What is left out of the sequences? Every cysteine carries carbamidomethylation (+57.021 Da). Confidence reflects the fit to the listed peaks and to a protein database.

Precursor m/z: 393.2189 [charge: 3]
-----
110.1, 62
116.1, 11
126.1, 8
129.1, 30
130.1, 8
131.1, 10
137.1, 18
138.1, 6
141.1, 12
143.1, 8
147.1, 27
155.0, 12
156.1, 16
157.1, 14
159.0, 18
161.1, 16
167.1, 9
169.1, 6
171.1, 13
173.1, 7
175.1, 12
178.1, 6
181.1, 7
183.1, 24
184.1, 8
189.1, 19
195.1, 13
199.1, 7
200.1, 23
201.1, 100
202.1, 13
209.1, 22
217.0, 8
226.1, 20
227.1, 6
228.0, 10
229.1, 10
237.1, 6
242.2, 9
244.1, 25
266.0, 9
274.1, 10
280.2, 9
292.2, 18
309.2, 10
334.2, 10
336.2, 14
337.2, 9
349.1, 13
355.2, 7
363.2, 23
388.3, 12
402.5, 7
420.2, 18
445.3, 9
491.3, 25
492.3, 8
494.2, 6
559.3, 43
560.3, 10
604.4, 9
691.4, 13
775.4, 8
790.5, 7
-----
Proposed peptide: TSAQVSLAAGHK[+8.0142]
How sure: 99%
Mods: a heavy SILAC label on K12
Labelled peaks:
  110.1 Imm-H
  137.1 y1-H2O
  155.0 y1
  161.1 a2
  171.1 b2-H2O
  175.1 y3++
  189.1 b2
  292.2 y2
  349.1 y3
  388.3 b4
  420.2 y4
  491.3 y5
  492.3 y5 M+1
  604.4 y6
  691.4 y7
  790.5 y8

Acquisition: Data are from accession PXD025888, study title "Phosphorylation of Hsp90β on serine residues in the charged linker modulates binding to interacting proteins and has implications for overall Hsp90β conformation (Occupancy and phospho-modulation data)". organism=Homo sapiens. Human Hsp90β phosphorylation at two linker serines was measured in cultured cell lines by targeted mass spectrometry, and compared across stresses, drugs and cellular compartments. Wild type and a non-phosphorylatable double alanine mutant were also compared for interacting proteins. Acquisition instrument: Orbitrap Fusion. Fragment tolerance: 0.5 m/z.